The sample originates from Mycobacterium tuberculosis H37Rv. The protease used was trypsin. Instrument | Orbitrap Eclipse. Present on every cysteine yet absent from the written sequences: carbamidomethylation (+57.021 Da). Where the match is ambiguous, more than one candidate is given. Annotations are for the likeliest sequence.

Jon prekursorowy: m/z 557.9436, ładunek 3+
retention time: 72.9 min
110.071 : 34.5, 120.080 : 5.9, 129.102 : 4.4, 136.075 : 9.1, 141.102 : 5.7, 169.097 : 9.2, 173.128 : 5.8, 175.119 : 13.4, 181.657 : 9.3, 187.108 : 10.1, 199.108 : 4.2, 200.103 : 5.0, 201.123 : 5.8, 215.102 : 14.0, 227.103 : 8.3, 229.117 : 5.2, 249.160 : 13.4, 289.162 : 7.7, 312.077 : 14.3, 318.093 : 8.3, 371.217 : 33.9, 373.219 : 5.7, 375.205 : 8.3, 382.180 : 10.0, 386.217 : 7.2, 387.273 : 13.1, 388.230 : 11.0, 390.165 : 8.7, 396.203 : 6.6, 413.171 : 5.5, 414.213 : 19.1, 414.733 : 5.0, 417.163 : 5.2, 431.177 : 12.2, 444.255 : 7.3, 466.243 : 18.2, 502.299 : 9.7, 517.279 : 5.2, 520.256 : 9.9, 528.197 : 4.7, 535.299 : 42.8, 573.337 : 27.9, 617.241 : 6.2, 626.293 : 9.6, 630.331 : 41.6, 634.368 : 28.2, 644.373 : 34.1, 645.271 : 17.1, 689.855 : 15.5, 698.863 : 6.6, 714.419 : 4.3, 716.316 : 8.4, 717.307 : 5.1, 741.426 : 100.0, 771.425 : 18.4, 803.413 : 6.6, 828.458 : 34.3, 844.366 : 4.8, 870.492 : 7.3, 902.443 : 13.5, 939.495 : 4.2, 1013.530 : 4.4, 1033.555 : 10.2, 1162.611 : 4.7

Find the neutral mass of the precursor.
1670.809 Da [(m/z − 1.00728) × 3].

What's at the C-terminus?
Arginine, i.e. R.

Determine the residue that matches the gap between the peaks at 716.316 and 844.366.
The distance between the peaks is 128.050, which fits the residue mass of glutamine (Q), 128.059.

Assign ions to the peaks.
175.119,y1
187.108,a2
215.102,b2
318.093,internal DSD
371.217,y7++
387.273,y3
414.733,y8++
417.163,b4
431.177,internal DSDL
502.299,y4
573.337,y5
644.373,y6
645.271,b6
716.316,b7
741.426,y7
828.458,y8
844.366,b8
939.495,y9-NH3

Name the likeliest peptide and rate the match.
1) VDSDLDAQSPAADLVR (secure, 99%)

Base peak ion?
The peak at m/z 741.426 is the ion y7, which here means the last 7 residues (PAADLVR), charge 1+.

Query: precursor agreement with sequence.
The deviation from the calculated m/z of 557.9443 is -1.3 ppm.

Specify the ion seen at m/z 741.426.
Peak at m/z 741.426, assigned y7: the last 7 residues (PAADLVR), charge 1+.

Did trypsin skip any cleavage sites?
None.